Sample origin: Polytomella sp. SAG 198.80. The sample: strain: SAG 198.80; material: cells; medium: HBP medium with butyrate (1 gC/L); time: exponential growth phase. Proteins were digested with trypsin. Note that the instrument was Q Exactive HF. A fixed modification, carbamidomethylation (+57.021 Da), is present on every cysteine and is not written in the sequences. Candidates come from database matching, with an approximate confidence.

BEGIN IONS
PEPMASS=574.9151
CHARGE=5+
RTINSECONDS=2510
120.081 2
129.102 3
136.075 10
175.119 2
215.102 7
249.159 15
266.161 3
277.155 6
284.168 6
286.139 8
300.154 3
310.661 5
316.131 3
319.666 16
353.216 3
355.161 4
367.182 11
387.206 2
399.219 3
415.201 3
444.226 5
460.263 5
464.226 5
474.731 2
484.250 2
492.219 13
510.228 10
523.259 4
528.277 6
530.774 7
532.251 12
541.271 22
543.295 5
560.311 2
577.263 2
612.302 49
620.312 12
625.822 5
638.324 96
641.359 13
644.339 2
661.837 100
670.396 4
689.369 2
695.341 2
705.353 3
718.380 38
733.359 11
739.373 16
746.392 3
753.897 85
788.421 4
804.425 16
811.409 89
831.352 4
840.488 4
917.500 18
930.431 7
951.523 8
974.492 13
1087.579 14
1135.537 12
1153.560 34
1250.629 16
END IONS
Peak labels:
- y2, 284.168
- y4, 484.250
- y5, 541.271
- y6, 638.324
- y6(2+), 319.666
- y7, 739.373
- y11, 1153.560
- b2, 277.155
- b5, 577.263
- b6, 705.353
- b7, 804.425
- b8, 917.500
- b11, 1250.629
- b11(2+), 625.822
- b17(2+), 951.523
- y1-18, 129.102
- y2-18, 266.161
- y5-18, 523.259
- y6-18, 620.312
- y6-18(2+), 310.661
- y11-18, 1135.537
- y13-17(2+), 689.369
- a2, 249.159
- int LAD, 300.154
- int PSM, 316.131
- int PGAE, 355.161
- int PSMV, 415.201
- int KPSM, 444.226
- int PGAEH, 492.219
- F immonium, 120.081
- Y immonium, 136.075
Candidate sequences: {"YLADNKVIFEGILLKPSMVTPGAEHK": "99%"}
Calculated monoisotopic mass: 2869.5412 Da
Matched intensity: 41%
Cleavages seen: 13 of 25
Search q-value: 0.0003
Protein match: Fructose-bisphosphate aldolase (A6XGS0)
Position in protein: 41-66